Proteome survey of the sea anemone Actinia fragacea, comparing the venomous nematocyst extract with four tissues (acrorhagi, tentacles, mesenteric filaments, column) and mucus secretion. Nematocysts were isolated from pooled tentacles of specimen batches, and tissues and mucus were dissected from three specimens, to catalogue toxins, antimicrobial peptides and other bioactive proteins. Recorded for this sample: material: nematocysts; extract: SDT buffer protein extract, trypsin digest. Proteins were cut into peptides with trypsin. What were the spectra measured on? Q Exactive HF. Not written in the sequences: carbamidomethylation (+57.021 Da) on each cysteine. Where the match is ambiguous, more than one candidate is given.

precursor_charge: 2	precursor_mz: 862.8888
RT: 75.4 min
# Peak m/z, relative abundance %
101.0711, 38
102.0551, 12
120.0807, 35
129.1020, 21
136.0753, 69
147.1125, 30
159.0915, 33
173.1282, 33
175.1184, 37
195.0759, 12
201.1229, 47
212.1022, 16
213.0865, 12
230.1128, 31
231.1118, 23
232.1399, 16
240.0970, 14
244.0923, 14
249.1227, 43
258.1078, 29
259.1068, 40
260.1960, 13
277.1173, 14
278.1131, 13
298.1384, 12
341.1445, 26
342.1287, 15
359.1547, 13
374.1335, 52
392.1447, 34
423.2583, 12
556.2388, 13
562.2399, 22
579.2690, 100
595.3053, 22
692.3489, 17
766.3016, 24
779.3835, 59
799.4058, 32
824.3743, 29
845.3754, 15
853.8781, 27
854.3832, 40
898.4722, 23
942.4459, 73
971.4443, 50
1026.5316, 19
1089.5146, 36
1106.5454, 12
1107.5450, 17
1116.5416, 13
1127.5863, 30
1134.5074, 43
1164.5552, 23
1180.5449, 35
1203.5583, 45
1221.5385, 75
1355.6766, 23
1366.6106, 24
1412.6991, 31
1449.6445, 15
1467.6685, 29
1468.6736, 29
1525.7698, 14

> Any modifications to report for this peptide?
No modification to report.

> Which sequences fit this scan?
QETYNFYSLPFCR (firm, 99%)

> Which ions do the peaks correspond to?
a1 (101.0711), imm(E) (102.0551), imm(F) (120.0807), imm(Y) (136.0753), y1 (175.1184), a2 (230.1128), b2-H2O (240.0970), b2 (258.1078), YN internal (278.1131), b3-H2O (341.1445), b3-NH3 (342.1287), b3 (359.1547), y4-NH3 (562.2399), y4 (579.2690), y5 (692.3489), b6-NH3 (766.3016), y6 (779.3835), precursor-H2O++ (853.8781), precursor-H2O++ isotope (854.3832), y7 (942.4459), y8 (1089.5146), y9 (1203.5583), y10 (1366.6106), y11-H2O (1449.6445), y11 (1467.6685), y11 isotope (1468.6736)
Probable co-eluting peptide: TVLGPMTQVSNIYFR (2+, m/z 863.45): b2 (201.1229), y6 (799.4058), y7 (898.4722), y8 (1026.5316), y9 (1127.5863), y11 (1355.6766), y12 (1412.6991), y13 (1525.7698)